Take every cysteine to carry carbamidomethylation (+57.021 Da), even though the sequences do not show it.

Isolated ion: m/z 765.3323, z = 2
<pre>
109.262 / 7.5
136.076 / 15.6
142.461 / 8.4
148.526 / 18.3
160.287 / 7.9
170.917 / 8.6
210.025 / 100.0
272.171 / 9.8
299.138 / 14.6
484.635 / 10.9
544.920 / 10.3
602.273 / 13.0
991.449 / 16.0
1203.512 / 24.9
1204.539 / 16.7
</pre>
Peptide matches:
1. YYPDSESTWEPR, favoured, 80%
Measured neutral mass: 1528.650 Da
Identified fragments: {"136.076": "imm Y", "272.171": "y2", "299.138": "a2", "602.273": "y10++", "991.449": "y8", "1203.512": "y10"}

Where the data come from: The sample under study is from Xenopus laevis. Conditions of this sample: material: egg extract replicating chromatin; fraction: band 09. Protein digestion was performed with trypsin. Instrument of acquisition: Orbitrap Fusion Lumos.